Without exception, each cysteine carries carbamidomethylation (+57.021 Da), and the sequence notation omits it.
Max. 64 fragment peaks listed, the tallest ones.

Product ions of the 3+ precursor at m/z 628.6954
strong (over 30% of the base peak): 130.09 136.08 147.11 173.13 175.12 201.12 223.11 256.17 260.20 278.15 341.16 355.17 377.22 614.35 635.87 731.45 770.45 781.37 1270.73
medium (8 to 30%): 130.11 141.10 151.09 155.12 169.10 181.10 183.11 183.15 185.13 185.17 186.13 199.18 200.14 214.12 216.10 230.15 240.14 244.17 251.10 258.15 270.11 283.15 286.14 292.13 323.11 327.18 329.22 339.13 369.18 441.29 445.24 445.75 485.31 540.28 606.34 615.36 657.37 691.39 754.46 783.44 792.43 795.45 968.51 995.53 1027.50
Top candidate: KTVGVEPAADGKGVVVVMK (prob. 99%)
PTMs: none
Formula: C83H146N22O25S
Calculated mass: 1883.0550 Da
Error: +5.0 ppm
Matched intensity: 37%
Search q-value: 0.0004
From protein: Large ribosomal subunit protein eL28 (Rpl28, P41105)
Taxon: Mus musculus
Measured neutral mass: 1883.064 Da
Peak labels: y1 at 147.11, y2 at 278.15, y3 at 377.22, y7 at 731.45, y13 at 1270.73, y13(2+) at 635.87, b2 at 230.15, b3 at 329.22, b5 at 485.31, b6 at 614.35, b10 at 968.51, y1-17 at 130.09, y14-18(2+) at 691.39, b17-17(2+) at 795.45, internal PAA at 240.14, internal VGV at 256.17, internal TVG at 258.15, internal GVE at 286.14, internal PAADGK at 540.28

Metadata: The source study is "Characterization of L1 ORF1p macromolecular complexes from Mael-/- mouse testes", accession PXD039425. Organism of origin: Mus musculus. Conditions of this sample: strain: C57BL/6; material: testis extract; genotype: Mael knockout; time: 3 months of age; treatment: anti-ORF1p immunoprecipitation; rnase treatment: none. For digestion, trypsin was used. Setup: Q Exactive, HCD.